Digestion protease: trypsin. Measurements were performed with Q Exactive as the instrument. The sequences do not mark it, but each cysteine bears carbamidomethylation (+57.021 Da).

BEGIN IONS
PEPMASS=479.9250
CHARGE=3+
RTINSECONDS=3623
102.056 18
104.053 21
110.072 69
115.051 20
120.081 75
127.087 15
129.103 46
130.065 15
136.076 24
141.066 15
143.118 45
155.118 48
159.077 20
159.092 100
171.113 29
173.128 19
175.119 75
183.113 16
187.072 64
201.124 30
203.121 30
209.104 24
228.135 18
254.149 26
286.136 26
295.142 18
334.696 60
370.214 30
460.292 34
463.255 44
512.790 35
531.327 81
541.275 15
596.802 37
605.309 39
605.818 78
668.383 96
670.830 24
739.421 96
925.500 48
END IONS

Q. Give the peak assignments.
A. y1 +R 175.119, y4 +TLA 460.292, y5 +A 531.327, y6 +H 668.383, y6++ 334.696, y7 +A 739.421, y7++ 370.214, y8 +W 925.500, y8++ 463.255, y9++ +V 512.790, y11++ +GE 605.818, b2 +GG 115.051, b3 +L 228.135, b12++ 596.802, int(GL-CO) 143.118, int(GE-CO) 159.077, int(GL) 171.113, int(GE) 187.072, int(AH) 209.104, imm(E) 102.056, imm(H) 110.072, imm(W) 159.092

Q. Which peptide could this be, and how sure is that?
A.
  GGLGEVWAHATLAR [99%]

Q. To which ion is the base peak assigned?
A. The annotation at m/z 159.092 is imm(W), which stands for the immonium ion of tryptophan.

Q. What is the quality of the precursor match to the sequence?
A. The mass error is +0.5 ppm, as the calculated m/z is 479.9248.